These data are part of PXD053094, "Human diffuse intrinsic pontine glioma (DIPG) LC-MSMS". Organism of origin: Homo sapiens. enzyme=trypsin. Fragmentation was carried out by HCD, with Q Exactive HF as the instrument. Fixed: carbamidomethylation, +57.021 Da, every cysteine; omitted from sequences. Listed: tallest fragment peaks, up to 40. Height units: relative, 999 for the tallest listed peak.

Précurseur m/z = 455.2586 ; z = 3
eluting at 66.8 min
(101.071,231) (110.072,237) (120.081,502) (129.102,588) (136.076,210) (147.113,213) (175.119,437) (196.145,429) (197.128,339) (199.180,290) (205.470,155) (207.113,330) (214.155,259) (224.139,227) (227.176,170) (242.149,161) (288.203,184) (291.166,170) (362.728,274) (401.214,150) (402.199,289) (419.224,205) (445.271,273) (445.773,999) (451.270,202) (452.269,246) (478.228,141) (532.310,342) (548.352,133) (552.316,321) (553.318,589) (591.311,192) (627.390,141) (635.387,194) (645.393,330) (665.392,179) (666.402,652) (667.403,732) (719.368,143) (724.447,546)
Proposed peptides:
  SFKDLQLLQGSK, high, 99%
Modified residues: none | Theoretical neutral mass: 1362.7507 Da | Precursor error: +2.4 ppm | Cleavages seen: 7 of 11 | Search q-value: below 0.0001 | Protein match: Fanconi anemia group I protein (FANCI, Q9NVI1) | Location: 337-348 | Protein's organism: Homo sapiens | Observed mass: 1362.754 Da | Residues the ladder does not order: S1-D4, G10-S11
Fragment ions: 147.113 y1 | 291.166 y3 | 419.224 y4 | 532.310 y5 | 645.393 y6 | 478.228 b4 | 591.311 b5 | 719.368 b6 | 129.102 y1-18 | 401.214 y4-18 | 402.199 y4-17 | 627.390 y6-18 | 207.113 a2 | 101.071 Q immonium | 120.081 F immonium